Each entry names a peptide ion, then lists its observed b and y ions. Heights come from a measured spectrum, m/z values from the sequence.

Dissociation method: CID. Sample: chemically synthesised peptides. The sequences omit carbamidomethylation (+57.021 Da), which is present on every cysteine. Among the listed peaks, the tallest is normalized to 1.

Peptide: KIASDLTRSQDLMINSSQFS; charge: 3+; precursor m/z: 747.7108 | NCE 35
{242.186, 0.010} [b2]
{253.118, 0.057} [y2]
{258.145, 0.009} [b5(2+)]
{313.223, 0.009} [b3]
{365.211, 0.007} [b7(2+)]
{381.177, 0.018} [y3]
{400.255, 0.017} [b4]
{443.261, 0.019} [b8(2+)]
{468.209, 0.021} [y4]
{515.282, 0.013} [b5]
{550.807, 0.031} [b10(2+)]
{555.241, 0.026} [y5]
{608.320, 0.043} [b11(2+)]
{628.366, 0.037} [b6]
{664.862, 0.101} [b12(2+)]
{669.284, 0.115} [y6]
{729.414, 0.347} [b7]
{730.382, 0.303} [b13(2+)]
{782.368, 0.052} [y7]
{786.924, 0.385} [b14(2+)]
{807.383, 0.012} [y14(2+)]
{843.946, 0.114} [b15(2+)]
{885.515, 0.020} [b8]
{887.462, 0.149} [b16(2+)]
{913.408, 0.041} [y8]
{921.439, 0.077} [y16(2+)]
{930.978, 0.093} [b17(2+)]
{972.547, 0.002} [b9]
{995.007, 1.000} [b18(2+)]
{1000.473, 0.069} [y18(2+)]
{1026.492, 0.015} [y9]
{1057.015, 0.056} [y19(2+)]
{1100.606, 0.004} [b10]
{1141.519, 0.007} [y10]
{1215.633, 0.002} [b11]
{1269.578, 0.001} [y11]
{1328.717, 0.002} [b12]
{1459.757, 0.001} [b13]

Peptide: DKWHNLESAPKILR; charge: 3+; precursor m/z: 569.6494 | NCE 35
{175.119, 0.078} [y1]
{201.147, 0.115} [y3(2+)]
{244.129, 0.097} [b2]
{265.195, 0.035} [y4(2+)]
{284.137, 0.034} [b4(2+)]
{288.203, 0.053} [y2]
{313.721, 0.428} [y5(2+)]
{341.159, 0.062} [b5(2+)]
{349.240, 0.051} [y6(2+)]
{392.756, 0.546} [y7(2+)]
{397.701, 0.052} [b6(2+)]
{401.287, 0.168} [y3]
{430.208, 0.210} [b3]
{457.277, 0.084} [y8(2+)]
{462.222, 0.123} [b7(2+)]
{505.738, 0.103} [b8(2+)]
{513.819, 0.148} [y9(2+)]
{529.382, 0.210} [y4]
{541.257, 0.319} [b9(2+)]
{567.267, 0.001} [b4]
{570.840, 0.062} [y10(2+)]
{626.435, 0.725} [y5]
{639.370, 0.821} [y11(2+)]
{653.831, 0.113} [b11(2+)]
{681.310, 0.078} [b5]
{697.472, 0.155} [y6]
{710.373, 0.069} [b12(2+)]
{732.410, 1.000} [y12(2+)]
{766.915, 0.099} [b13(2+)]
{784.504, 0.285} [y7]
{794.394, 0.031} [b6]
{796.457, 0.022} [y13(2+)]
{913.547, 0.162} [y8]
{923.437, 0.134} [b7]
{1010.469, 0.016} [b8]
{1026.631, 0.103} [y9]
{1081.506, 0.063} [b9]
{1140.674, 0.111} [y10]
{1178.559, 0.001} [b10]
{1277.732, 0.001} [y11]
{1306.654, 0.001} [b11]

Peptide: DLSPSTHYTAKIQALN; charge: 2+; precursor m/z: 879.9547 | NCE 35
{316.150, 0.024} [b3]
{317.182, 0.036} [y3]
{413.203, 0.018} [b4]
{445.241, 0.060} [y4]
{451.206, 0.016} [b8(2+)]
{500.235, 0.012} [b5]
{537.249, 0.033} [b10(2+)]
{558.325, 0.044} [y5]
{579.817, 0.047} [y10(2+)]
{601.283, 0.043} [b6]
{601.296, 0.043} [b11(2+)]
{630.341, 0.032} [y11(2+)]
{657.838, 0.102} [b12(2+)]
{686.420, 0.091} [y6]
{721.867, 0.621} [b13(2+)]
{722.383, 0.621} [y13(2+)]
{738.342, 0.149} [b7]
{757.386, 0.571} [b14(2+)]
{757.457, 0.571} [y7]
{765.899, 0.292} [y14(2+)]
{813.928, 1.000} [b15(2+)]
{822.441, 0.454} [y15(2+)]
{858.504, 0.209} [y8]
{901.405, 0.137} [b8]
{1002.453, 0.156} [b9]
{1021.568, 0.155} [y9]
{1073.490, 0.338} [b10]
{1158.627, 0.092} [y10]
{1201.585, 0.174} [b11]
{1259.674, 0.029} [y11]
{1314.669, 0.157} [b12]
{1346.706, 0.021} [y12]
{1442.727, 0.053} [b13]
{1443.759, 0.059} [y13]
{1513.765, 0.008} [b14]
{1530.791, 0.005} [y14]